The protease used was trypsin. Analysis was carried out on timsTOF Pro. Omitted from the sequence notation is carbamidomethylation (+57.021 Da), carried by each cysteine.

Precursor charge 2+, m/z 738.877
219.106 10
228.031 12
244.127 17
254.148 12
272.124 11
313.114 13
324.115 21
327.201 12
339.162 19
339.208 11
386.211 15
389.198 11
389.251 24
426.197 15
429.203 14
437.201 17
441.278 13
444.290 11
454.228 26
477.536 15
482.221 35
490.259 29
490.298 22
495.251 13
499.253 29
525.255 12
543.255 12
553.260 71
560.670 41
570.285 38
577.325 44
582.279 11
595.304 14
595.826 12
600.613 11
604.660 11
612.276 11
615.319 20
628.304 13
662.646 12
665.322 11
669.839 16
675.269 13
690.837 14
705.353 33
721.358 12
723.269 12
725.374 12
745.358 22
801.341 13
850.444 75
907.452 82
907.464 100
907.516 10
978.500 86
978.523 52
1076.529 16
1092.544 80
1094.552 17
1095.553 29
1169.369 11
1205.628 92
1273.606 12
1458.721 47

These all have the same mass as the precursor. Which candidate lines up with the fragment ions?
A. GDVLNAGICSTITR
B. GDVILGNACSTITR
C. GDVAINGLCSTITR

It's A: GDVLNAGICSTITR.

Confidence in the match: 0.99
Ions assigned: a3 244.127 | b3 272.124 | int. VLN 327.201 | y3 389.251 | b5-NH3 482.221 | y4 490.298 | b5 499.253 | b6-NH3 553.260 | b6 570.285 | y5 577.325 | y7 850.444 | y8 907.464 | y9 978.500 | y10 1092.544 | y11 1205.628